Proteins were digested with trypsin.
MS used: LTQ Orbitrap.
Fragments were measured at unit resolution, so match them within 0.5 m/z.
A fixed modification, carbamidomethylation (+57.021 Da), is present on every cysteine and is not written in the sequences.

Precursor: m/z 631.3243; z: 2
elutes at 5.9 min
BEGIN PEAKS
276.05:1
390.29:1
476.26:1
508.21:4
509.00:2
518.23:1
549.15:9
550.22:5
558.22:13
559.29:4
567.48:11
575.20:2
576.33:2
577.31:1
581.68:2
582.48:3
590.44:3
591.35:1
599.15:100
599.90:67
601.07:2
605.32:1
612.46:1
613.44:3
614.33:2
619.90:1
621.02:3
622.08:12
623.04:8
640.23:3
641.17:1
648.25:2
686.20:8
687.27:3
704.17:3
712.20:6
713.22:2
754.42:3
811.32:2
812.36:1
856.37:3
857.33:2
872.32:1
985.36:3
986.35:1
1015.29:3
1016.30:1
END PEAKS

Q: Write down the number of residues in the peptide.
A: 12 amino acid residues.

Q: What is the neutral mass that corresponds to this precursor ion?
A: 1260.634 Da = 2 × (m/z − 1.00728).

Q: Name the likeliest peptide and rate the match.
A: VM(+15.99)GM(+15.99)GPVPASKR 99%

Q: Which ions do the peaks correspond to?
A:
y5	558.22
y5 isotope	559.29
y11++	581.68
precursor-H2O++	622.08
y6-NH3	640.23
y6-NH3 isotope	641.17
b7-H2O	686.20
b7-H2O isotope	687.27
b7	704.17
y7	754.42
y8	811.32
y8 isotope	812.36
y10	1015.29
y10 isotope	1016.30

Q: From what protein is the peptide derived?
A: Acetyl-CoA C-acyltransferase (C0Q88_22160, A0A2N4TLD7, Ralstonia pickettii), residues 288 to 299 (not unique: other genes encoding it, 2).

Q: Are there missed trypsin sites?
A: Yes, 1: after K11.

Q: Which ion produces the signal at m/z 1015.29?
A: That's y10 at m/z 1015.29, in other words the last 10 residues (GMGPVPASKR), charge 1+.

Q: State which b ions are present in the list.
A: b7.